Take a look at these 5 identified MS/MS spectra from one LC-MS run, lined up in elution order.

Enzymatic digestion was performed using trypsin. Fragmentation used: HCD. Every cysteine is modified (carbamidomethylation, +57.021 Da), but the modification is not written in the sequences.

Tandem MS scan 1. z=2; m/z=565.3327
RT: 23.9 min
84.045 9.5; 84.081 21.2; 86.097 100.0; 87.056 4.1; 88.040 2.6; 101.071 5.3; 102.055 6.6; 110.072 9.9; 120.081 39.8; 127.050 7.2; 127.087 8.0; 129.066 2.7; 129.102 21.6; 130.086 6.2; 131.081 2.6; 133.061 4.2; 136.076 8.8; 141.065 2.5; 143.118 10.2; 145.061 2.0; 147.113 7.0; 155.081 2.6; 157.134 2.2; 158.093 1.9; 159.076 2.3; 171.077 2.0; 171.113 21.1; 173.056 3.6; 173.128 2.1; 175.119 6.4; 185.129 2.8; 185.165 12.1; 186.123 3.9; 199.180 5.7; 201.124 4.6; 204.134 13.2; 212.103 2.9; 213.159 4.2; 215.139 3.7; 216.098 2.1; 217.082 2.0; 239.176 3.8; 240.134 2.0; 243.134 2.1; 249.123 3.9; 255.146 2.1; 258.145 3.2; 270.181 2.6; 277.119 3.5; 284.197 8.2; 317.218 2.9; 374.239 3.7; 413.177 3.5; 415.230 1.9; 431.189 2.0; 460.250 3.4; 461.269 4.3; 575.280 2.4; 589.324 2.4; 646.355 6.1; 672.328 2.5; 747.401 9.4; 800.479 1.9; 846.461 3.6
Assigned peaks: 147.11 = y1; 204.13 = y2; 317.22 = y3; 374.24 = y4; 461.27 = y5; 589.32 = y7; 646.36 = y8; 747.40 = y9; 846.46 = y10; 171.11 = b2; 284.20 = b3; 129.10 = y1-H2O; 130.09 = y1-NH3; 186.12 = y2-H2O; 258.15 = y6-NH3²⁺; 143.12 = a2; 101.07 = int GA-CO; 127.05 = int SG-H2O; 129.07 = int GA; 131.08 = int TG-CO; 141.07 = int TG-H2O; 145.06 = int SG; 157.13 = int AI-CO; 159.08 = int TG; 173.13 = int VT-CO; 185.13 = int AI; 185.17 = int IV-CO; 201.12 = int VT; 213.16 = int IV; 216.10 = int TGG; 84.08 = imm. K-NH3; 86.10 = imm. L/I
Peptide candidates:
- VAIVTGGASGIGK | 0.99
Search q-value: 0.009

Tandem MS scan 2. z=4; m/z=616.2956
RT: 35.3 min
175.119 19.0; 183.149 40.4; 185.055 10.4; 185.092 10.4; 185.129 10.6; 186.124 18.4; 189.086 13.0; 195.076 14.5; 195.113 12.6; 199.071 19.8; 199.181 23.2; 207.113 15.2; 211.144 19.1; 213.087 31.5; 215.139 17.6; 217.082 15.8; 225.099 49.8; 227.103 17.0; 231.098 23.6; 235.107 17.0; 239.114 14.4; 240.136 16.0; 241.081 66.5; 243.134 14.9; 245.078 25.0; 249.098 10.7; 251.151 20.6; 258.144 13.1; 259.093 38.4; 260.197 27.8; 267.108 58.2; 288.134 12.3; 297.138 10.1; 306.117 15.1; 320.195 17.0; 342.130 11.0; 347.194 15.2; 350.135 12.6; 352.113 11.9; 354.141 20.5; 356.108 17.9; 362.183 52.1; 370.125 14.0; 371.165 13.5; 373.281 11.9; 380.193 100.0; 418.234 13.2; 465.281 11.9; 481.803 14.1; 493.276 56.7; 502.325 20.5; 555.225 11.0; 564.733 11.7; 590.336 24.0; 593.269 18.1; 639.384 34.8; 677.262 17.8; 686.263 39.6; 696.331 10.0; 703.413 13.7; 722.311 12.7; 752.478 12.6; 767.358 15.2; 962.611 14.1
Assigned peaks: 260.20 = y2; 373.28 = y3; 502.33 = y4; 639.38 = y5; 320.20 = y5²⁺; 962.61 = y8; 481.80 = y8²⁺; 225.10 = b2; 354.14 = b3; 686.26 = b11²⁺; 593.27 = b5-H2O; 297.14 = b5-H2O²⁺; 722.31 = b6-H2O; 555.23 = b9-H2O²⁺; 677.26 = b11-H2O²⁺; 342.13 = int DEP; 362.18 = int IHE-H2O; 380.19 = int IHE; 493.28 = int LIHE; 703.41 = int PLIHEI
Peptide candidates:
- HSEKEEEEEEDEPLIHEIIK | 0.90
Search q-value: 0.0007

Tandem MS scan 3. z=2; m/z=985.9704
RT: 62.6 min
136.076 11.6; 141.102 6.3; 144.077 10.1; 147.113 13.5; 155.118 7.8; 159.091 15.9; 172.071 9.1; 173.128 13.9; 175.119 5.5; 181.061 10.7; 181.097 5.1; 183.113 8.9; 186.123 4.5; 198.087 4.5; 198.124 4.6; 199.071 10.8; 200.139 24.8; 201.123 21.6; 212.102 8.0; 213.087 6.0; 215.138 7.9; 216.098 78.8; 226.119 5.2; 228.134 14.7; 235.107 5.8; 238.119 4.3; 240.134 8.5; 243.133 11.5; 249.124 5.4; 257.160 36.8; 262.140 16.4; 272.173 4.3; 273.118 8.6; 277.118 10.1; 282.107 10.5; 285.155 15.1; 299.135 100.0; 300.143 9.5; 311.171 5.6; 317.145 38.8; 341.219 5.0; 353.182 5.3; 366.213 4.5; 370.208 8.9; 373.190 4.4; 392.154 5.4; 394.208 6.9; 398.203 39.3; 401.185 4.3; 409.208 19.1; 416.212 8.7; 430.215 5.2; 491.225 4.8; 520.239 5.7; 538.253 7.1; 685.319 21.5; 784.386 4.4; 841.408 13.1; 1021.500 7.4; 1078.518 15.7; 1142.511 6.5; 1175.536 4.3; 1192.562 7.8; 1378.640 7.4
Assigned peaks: 147.11 = y1; 262.14 = y2; 409.21 = y3; 538.25 = y4; 685.32 = y5; 784.39 = y6; 841.41 = y7; 1142.51 = y10; 216.10 = b2; 317.15 = b3; 416.21 = b4; 520.24 = y4-H2O; 1021.50 = y9-CH4SO; 1078.52 = y10-CH4SO; 1192.56 = y11-CH4SO; 1378.64 = y12-CH4SO; 198.09 = b2-H2O; 199.07 = b2-NH3; 299.14 = b3-H2O; 398.20 = b4-H2O; 144.08 = int NG-CO; 172.07 = int NG; 173.13 = int TV-CO; 183.11 = int TV-H2O; 201.12 = int TV; 249.12 = int FE-CO; 277.12 = int FE; 401.19 = int PM[Oxidation]GV; 159.09 = imm. W
Peptide candidates:
- SQTVIWNGPM[Oxidation]GVFEFDK | 0.99
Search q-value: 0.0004

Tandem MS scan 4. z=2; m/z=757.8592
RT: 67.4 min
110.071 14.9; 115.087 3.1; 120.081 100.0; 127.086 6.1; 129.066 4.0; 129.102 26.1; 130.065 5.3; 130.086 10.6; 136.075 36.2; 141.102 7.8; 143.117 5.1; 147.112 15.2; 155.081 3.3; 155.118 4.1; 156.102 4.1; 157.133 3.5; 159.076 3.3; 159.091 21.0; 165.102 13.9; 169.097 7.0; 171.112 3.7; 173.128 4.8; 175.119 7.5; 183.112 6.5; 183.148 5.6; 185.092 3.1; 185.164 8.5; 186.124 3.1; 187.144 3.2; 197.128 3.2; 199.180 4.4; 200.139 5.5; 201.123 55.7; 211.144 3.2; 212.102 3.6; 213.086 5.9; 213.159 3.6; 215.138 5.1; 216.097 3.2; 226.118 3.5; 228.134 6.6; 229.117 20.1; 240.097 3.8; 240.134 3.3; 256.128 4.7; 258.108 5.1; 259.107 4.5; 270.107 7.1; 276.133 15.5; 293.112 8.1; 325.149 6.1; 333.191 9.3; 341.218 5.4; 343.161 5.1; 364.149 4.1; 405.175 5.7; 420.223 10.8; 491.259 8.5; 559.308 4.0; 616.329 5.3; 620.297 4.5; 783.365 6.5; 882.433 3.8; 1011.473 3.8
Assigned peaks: 147.11 = y1; 333.19 = y2; 420.22 = y3; 491.26 = y4; 620.30 = y5; 783.37 = y6; 882.43 = y7; 1011.47 = y8; 229.12 = b2; 129.10 = y1-H2O; 130.09 = y1-NH3; 201.12 = a2; 159.08 = int AS; 240.10 = int QE-H2O; 258.11 = int QE; 276.13 = int FQ; 293.11 = int YE; 364.15 = int YEA; 405.18 = int FQE; 120.08 = imm. F; 136.08 = imm. Y; 159.09 = imm. W
Peptide candidates:
- DIFQEVYEASWK | 0.95
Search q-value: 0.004

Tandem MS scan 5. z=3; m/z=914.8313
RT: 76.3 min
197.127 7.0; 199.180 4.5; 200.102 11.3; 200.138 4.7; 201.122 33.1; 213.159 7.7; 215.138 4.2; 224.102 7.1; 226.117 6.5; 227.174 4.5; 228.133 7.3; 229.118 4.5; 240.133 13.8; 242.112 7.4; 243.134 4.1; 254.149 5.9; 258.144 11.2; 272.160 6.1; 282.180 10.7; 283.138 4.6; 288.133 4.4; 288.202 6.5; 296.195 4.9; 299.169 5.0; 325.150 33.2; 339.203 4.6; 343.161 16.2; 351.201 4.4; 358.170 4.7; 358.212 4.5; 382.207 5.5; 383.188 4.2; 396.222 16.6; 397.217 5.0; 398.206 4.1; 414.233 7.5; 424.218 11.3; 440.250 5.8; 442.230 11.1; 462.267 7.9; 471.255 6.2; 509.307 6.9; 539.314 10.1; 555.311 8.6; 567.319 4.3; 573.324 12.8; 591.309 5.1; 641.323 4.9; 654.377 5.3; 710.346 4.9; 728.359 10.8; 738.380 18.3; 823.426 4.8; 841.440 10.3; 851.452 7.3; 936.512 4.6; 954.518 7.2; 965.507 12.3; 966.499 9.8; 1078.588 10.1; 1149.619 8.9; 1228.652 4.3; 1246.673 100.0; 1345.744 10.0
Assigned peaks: 288.20 = y2; 462.27 = y4; 591.31 = y5; 738.38 = y6; 851.45 = y7; 965.51 = y8; 1078.59 = y9; 1149.62 = y10; 1246.67 = y11; 1345.74 = y12; 201.12 = b2; 272.16 = b3; 471.26 = b5; 728.36 = b8; 841.44 = b9; 954.52 = b10; 358.21 = y3-NH3; 1228.65 = y11-H2O; 254.15 = b3-H2O; 382.21 = b4-H2O; 383.19 = b4-NH3; 710.35 = b8-H2O; 823.43 = b9-H2O; 936.51 = b10-H2O; 197.13 = int VP; 199.18 = int IL-CO; 200.10 = int AQ; 200.14 = int LN-CO; 213.16 = int LV; 215.14 = int EI-CO; 227.17 = int IL; 228.13 = int LN; 240.13 = int VGT-H2O; 243.13 = int EI; 258.14 = int VGT; 282.18 = int PAL; 288.13 = int TW; 299.17 = int ALN; 396.22 = int PALN; 509.31 = int PALNI
Peptide candidates:
- SLAQAGAEILVGTWVPALNIFESSLR | 0.99
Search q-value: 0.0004